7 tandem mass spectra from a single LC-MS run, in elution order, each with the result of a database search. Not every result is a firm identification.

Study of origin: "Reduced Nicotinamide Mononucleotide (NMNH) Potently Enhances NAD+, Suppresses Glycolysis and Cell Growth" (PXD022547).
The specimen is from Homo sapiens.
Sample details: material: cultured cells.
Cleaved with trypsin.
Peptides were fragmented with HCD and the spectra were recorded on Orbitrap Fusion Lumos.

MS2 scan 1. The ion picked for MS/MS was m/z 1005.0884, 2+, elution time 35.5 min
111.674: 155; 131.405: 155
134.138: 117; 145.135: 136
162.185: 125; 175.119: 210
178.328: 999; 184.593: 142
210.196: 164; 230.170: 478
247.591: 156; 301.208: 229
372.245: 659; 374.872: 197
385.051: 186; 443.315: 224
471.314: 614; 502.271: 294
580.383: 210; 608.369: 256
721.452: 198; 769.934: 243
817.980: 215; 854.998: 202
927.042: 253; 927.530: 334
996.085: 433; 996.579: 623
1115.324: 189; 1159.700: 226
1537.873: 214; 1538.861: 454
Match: [TMT6plex]-AAVHLEGK[TMT6plex]IEQAQR at M+1
Chance of being right: 99%
Mods: a TMT 6/10/11-plex tag on the N-terminus and a TMT 6/10/11-plex tag on K8
Source protein: Vinculin (VCL, P18206)
Location: 489-502
Interpreted peaks:
111.674: 155 <unassigned>; 131.405: 155 <unassigned>
134.138: 117 <unassigned>; 145.135: 136 <unassigned>
162.185: 125 <unassigned>; 175.119: 210 <y1+>
178.328: 999 <unassigned>; 184.593: 142 <unassigned>
210.196: 164 <unassigned>; 230.170: 478 <tag ion>
247.591: 156 <unassigned>; 301.208: 229 <b1+>
372.245: 659 <b2+>; 374.872: 197 <unassigned>
385.051: 186 <unassigned>; 443.315: 224 <a3+>
471.314: 614 <b3+>; 502.271: 294 <y4+>
580.383: 210 <unassigned>; 608.369: 256 <b4+>
721.452: 198 <b5+>; 769.934: 243 <unassigned>
817.980: 215 <b11++>; 854.998: 202 <unassigned>
927.042: 253 <unassigned>; 927.530: 334 <unassigned>
996.085: 433 <prec-NH3++>; 996.579: 623 <prec-NH3++ iso1>
1115.324: 189 <unassigned>; 1159.700: 226 <unassigned>
1537.873: 214 <y11+>; 1538.861: 454 <unassigned>

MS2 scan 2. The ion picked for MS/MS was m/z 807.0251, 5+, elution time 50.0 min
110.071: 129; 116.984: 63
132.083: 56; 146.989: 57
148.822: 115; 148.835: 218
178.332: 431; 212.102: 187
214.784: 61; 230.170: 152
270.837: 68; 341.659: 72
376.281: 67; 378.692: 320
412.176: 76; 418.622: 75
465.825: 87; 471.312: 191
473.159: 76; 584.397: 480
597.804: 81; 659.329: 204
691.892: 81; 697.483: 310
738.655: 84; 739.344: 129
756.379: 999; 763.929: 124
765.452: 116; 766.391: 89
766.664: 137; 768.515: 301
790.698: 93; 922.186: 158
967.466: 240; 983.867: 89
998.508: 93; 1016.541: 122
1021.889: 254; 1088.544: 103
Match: [TMT6plex]-AGLLLAPGHQGPQRPVK[TMT6plex]DEPQDGENPNPPNWSR at M+1
Chance of being right: 70%
Next best: [TMT6plex]-AGLLLAPGHQGPQRPVK[TMT6plex]DEPQDGEN[Deamidated]PNPPNWSR, 5%
Either deamidation, or the instrument picked a heavier isotope.
Interpreted peaks for the first candidate:
110.071: 129 <imm(H)>; 116.984: 63 <unassigned>
132.083: 56 <unassigned>; 146.989: 57 <unassigned>
148.822: 115 <unassigned>; 148.835: 218 <unassigned>
178.332: 431 <unassigned>; 212.102: 187 <NP internal>
214.784: 61 <unassigned>; 230.170: 152 <tag ion>
270.837: 68 <unassigned>; 341.659: 72 <unassigned>
376.281: 67 <unassigned>; 378.692: 320 <y6++>
412.176: 76 <unassigned>; 418.622: 75 <unassigned>
465.825: 87 <unassigned>; 471.312: 191 <b3+>
473.159: 76 <unassigned>; 584.397: 480 <b4+>
597.804: 81 <unassigned>; 659.329: 204 <y5+>
691.892: 81 <unassigned>; 697.483: 310 <b5+>
738.655: 84 <unassigned>; 739.344: 129 <y6-NH3+>
756.379: 999 <y6+>; 763.929: 124 <unassigned>
765.452: 116 <b18+++>; 766.391: 89 <unassigned>
766.664: 137 <unassigned>; 768.515: 301 <b6+>
790.698: 93 <unassigned>; 922.186: 158 <unassigned>
967.466: 240 <y8+>; 983.867: 89 <b24+++>
998.508: 93 <unassigned>; 1016.541: 122 <unassigned>
1021.889: 254 <b25+++>; 1088.544: 103 <unassigned>

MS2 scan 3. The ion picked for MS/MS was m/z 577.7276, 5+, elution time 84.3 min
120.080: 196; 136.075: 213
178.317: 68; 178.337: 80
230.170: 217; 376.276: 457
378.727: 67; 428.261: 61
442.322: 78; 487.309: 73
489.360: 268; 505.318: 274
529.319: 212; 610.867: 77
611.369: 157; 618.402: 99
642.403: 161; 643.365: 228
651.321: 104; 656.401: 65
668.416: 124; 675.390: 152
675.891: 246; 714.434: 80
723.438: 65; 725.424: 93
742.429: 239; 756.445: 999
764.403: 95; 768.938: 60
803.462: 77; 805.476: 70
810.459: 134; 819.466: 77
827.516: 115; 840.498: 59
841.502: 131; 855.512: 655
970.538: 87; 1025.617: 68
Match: [TMT6plex]-LNEGVVEFASYGDLK[TMT6plex]NAIEK[TMT6plex] at M+1
Chance of being right: 90%
Mods: a TMT 6/10/11-plex tag on the N-terminus, a TMT 6/10/11-plex tag on K15 and a TMT 6/10/11-plex tag on K20
Source protein: Serine/arginine-rich splicing factor 5 (SRSF5, Q13243)
Location: 144-163
Interpreted peaks:
120.080: 196 <imm(F)>; 136.075: 213 <imm(Y)>
178.317: 68 <unassigned>; 178.337: 80 <unassigned>
230.170: 217 <tag ion>; 376.276: 457 <y1+>
378.727: 67 <unassigned>; 428.261: 61 <unassigned>
442.322: 78 <unassigned>; 487.309: 73 <y2-H2O+>
489.360: 268 <unassigned>; 505.318: 274 <y2+>
529.319: 212 <unassigned>; 610.867: 77 <unassigned>
611.369: 157 <unassigned>; 618.402: 99 <y3+>
642.403: 161 <unassigned>; 643.365: 228 <b4+>
651.321: 104 <unassigned>; 656.401: 65 <unassigned>
668.416: 124 <unassigned>; 675.390: 152 <unassigned>
675.891: 246 <unassigned>; 714.434: 80 <y9-H2O++>
723.438: 65 <y9++>; 725.424: 93 <unassigned>
742.429: 239 <b5+>; 756.445: 999 <unassigned>
764.403: 95 <unassigned>; 768.938: 60 <unassigned>
803.462: 77 <unassigned>; 805.476: 70 <unassigned>
810.459: 134 <unassigned>; 819.466: 77 <unassigned>
827.516: 115 <unassigned>; 840.498: 59 <unassigned>
841.502: 131 <b6+>; 855.512: 655 <unassigned>
970.538: 87 <b7+>; 1025.617: 68 <unassigned>

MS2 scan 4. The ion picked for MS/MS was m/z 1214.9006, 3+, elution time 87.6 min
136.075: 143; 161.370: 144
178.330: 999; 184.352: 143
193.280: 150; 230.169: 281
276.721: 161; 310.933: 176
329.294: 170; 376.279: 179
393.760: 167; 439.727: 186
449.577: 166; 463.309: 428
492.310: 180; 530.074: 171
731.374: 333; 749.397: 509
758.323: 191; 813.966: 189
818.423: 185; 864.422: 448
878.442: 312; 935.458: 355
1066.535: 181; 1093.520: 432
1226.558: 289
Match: [TMT6plex]-GSDELFSTC[Carbamidomethyl]VTNGPFIM[Oxidation]SSNSASAAN[Deamidated]GNDSK[TMT6plex] at M+2
Chance of being right: 90%
Mods: a TMT 6/10/11-plex tag on the N-terminus, carbamidomethylation on C9, oxidation on M17, deamidation on N26 and a TMT 6/10/11-plex tag on K31
Source protein: Polypyrimidine tract-binding protein 1 (PTBP1, P26599)
Location: 15-45
Interpreted peaks:
136.075: 143 <unassigned>; 161.370: 144 <unassigned>
178.330: 999 <unassigned>; 184.352: 143 <unassigned>
193.280: 150 <unassigned>; 230.169: 281 <tag ion>
276.721: 161 <unassigned>; 310.933: 176 <unassigned>
329.294: 170 <unassigned>; 376.279: 179 <y1+>
393.760: 167 <unassigned>; 439.727: 186 <unassigned>
449.577: 166 <unassigned>; 463.309: 428 <y2+>
492.310: 180 <unassigned>; 530.074: 171 <unassigned>
731.374: 333 <b5+>; 749.397: 509 <y5+>
758.323: 191 <unassigned>; 813.966: 189 <unassigned>
818.423: 185 <unassigned>; 864.422: 448 <y6+>
878.442: 312 <b6+>; 935.458: 355 <y7+>
1066.535: 181 <b8+>; 1093.520: 432 <y9+>
1226.558: 289 <b9+>

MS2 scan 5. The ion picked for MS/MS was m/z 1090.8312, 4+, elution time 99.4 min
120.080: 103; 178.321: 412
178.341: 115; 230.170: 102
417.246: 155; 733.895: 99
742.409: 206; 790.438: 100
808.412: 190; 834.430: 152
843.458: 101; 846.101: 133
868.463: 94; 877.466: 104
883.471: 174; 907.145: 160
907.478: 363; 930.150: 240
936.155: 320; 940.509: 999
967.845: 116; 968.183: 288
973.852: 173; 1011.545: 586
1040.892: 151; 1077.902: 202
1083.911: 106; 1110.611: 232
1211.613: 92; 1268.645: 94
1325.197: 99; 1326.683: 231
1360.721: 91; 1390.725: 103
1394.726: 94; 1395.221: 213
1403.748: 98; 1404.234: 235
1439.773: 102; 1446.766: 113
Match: [TMT6plex]-RPPGPTTSPASTSLSSPGQRDDLIASILSEVAPTPLDELR at M+2
Chance of being right: 85%
Mods: a TMT 6/10/11-plex tag on the N-terminus
Source protein: 1-phosphatidylinositol 4,5-bisphosphate phosphodiesterase beta-3 (PLCB3, Q01970)
Location: 919-958
Interpreted peaks:
120.080: 103 <unassigned>; 178.321: 412 <unassigned>
178.341: 115 <unassigned>; 230.170: 102 <tag ion>
417.246: 155 <y3+>; 733.895: 99 <b13++>
742.409: 206 <y6+>; 790.438: 100 <b14++>
808.412: 190 <unassigned>; 834.430: 152 <unassigned>
843.458: 101 <y7+>; 846.101: 133 <unassigned>
868.463: 94 <b16-H2O++>; 877.466: 104 <b16++>
883.471: 174 <b24+++>; 907.145: 160 <b25+++>
907.478: 363 <b25+++ iso1>; 930.150: 240 <unassigned>
936.155: 320 <b26+++>; 940.509: 999 <y8+>
967.845: 116 <unassigned>; 968.183: 288 <unassigned>
973.852: 173 <b27+++>; 1011.545: 586 <y9+>
1040.892: 151 <unassigned>; 1077.902: 202 <unassigned>
1083.911: 106 <unassigned>; 1110.611: 232 <y10+>
1211.613: 92 <b22++>; 1268.645: 94 <unassigned>
1325.197: 99 <unassigned>; 1326.683: 231 <y12+>
1360.721: 91 <unassigned>; 1390.725: 103 <unassigned>
1394.726: 94 <b26-H2O++>; 1395.221: 213 <b26-NH3++>
1403.748: 98 <unassigned>; 1404.234: 235 <unassigned>
1439.773: 102 <y13+>; 1446.766: 113 <y27++>

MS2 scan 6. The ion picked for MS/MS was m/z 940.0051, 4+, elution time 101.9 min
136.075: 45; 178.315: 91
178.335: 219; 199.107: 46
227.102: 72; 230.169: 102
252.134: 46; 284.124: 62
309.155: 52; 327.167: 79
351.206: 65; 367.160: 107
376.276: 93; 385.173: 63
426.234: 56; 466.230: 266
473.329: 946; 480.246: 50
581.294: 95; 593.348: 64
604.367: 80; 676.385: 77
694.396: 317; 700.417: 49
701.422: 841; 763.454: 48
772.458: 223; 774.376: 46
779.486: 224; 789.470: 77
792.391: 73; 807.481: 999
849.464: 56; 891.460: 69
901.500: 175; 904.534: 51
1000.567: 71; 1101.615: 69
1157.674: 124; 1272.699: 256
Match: [TMT6plex]-K[Lactyl]YTLPPGVDPTQVSSSLSPEGTLTVEAPMPK[TMT6plex]
Chance of being right: 75%
Interpreted peaks:
136.075: 45 <imm(Y)>; 178.315: 91 <unassigned>
178.335: 219 <unassigned>; 199.107: 46 <PT internal>
227.102: 72 <PE internal>; 230.169: 102 <tag ion>
252.134: 46 <PPG internal>; 284.124: 62 <PEG internal>
309.155: 52 <PTQ-H2O internal>; 327.167: 79 <PTQ internal>
351.206: 65 <unassigned>; 367.160: 107 <unassigned>
376.276: 93 <y1+>; 385.173: 63 <PEGT internal>
426.234: 56 <PTQV internal>; 466.230: 266 <PPGVD internal>
473.329: 946 <y2+>; 480.246: 50 <unassigned>
581.294: 95 <unassigned>; 593.348: 64 <b2+>
604.367: 80 <y3+>; 676.385: 77 <b3-H2O+>
694.396: 317 <b3+>; 700.417: 49 <unassigned>
701.422: 841 <y4+>; 763.454: 48 <unassigned>
772.458: 223 <y5+>; 774.376: 46 <unassigned>
779.486: 224 <a4+>; 789.470: 77 <b4-H2O+>
792.391: 73 <unassigned>; 807.481: 999 <b4+>
849.464: 56 <b13++>; 891.460: 69 <unassigned>
901.500: 175 <y6+>; 904.534: 51 <b5+>
1000.567: 71 <y7+>; 1101.615: 69 <y8+>
1157.674: 124 <b8+>; 1272.699: 256 <b9+>

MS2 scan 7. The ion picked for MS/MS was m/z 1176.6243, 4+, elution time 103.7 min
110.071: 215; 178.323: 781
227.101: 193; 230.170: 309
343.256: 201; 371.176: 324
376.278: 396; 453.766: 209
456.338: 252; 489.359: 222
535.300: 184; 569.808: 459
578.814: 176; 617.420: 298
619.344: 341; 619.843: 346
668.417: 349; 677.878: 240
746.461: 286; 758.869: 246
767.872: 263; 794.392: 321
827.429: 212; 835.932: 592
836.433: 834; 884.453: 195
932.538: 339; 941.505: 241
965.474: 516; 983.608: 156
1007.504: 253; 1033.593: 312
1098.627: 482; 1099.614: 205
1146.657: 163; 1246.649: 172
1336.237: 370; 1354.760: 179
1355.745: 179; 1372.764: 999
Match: [TMT6plex]-IDSYQEPFTHSAPESIPDTFEDAVNILK[TMT6plex]PSTIIGVAGAGR at M+2
Chance of being right: 55%
Interpreted peaks:
110.071: 215 <imm(H)>; 178.323: 781 <unassigned>
227.101: 193 <unassigned>; 230.170: 309 <tag ion>
343.256: 201 <b1+>; 371.176: 324 <unassigned>
376.278: 396 <unassigned>; 453.766: 209 <unassigned>
456.338: 252 <unassigned>; 489.359: 222 <unassigned>
535.300: 184 <unassigned>; 569.808: 459 <unassigned>
578.814: 176 <unassigned>; 617.420: 298 <unassigned>
619.344: 341 <unassigned>; 619.843: 346 <unassigned>
668.417: 349 <unassigned>; 677.878: 240 <unassigned>
746.461: 286 <unassigned>; 758.869: 246 <b11-H2O++>
767.872: 263 <b11++>; 794.392: 321 <b12-H2O++>
827.429: 212 <unassigned>; 835.932: 592 <unassigned>
836.433: 834 <b5+>; 884.453: 195 <unassigned>
932.538: 339 <unassigned>; 941.505: 241 <unassigned>
965.474: 516 <b6+>; 983.608: 156 <y18++>
1007.504: 253 <b16-H2O++>; 1033.593: 312 <unassigned>
1098.627: 482 <y12+>; 1099.614: 205 <unassigned>
1146.657: 163 <unassigned>; 1246.649: 172 <unassigned>
1336.237: 370 <unassigned>; 1354.760: 179 <unassigned>
1355.745: 179 <unassigned>; 1372.764: 999 <unassigned>